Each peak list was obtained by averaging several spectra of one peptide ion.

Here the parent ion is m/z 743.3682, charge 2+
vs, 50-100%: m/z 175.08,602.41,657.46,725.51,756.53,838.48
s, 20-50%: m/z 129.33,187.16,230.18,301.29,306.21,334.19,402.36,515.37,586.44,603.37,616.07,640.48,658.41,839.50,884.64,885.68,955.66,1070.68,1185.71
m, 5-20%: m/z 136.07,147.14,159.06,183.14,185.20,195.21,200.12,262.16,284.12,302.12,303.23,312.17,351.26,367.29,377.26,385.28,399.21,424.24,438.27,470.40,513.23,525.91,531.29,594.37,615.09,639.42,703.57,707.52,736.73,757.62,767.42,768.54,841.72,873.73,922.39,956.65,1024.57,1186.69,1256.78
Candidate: NDADDAQVAALVQR (confident, 99%)
Modifications: none
Elemental formula: C60H100N20O24
Theoretical neutral mass: 1484.7219 Da
Order not shown by the fragments: N1-D2
Assignments: y1 +R = 175.08, y2 +Q = 303.23, y3 +V = 402.36, y4 +L = 515.37, y5 +A = 586.44, y6 +A = 657.46, y7 +V = 756.53, y8 +Q = 884.64, y9 +A = 955.66, y10 +D = 1070.68, y11 +D = 1185.71, y12 +A = 1256.78, b2 +ND = 230.18, b3 +A = 301.29, b5 +DD = 531.29, b6 +A = 602.41, y3-NH3 = 385.28, y6-H2O = 639.42, y6-NH3 = 640.48, b3-NH3 = 284.12, b4-NH3 = 399.21, b5-H2O = 513.23, b6 13C = 603.37, y6 13C = 658.41, y7 13C = 757.62, y8 13C = 885.68, y9 13C = 956.65, y11 13C = 1186.69

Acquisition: Sample: Zea mays. The fragments were produced by HCD. Low-resolution MS/MS; allow 0.5 m/z on fragment masses.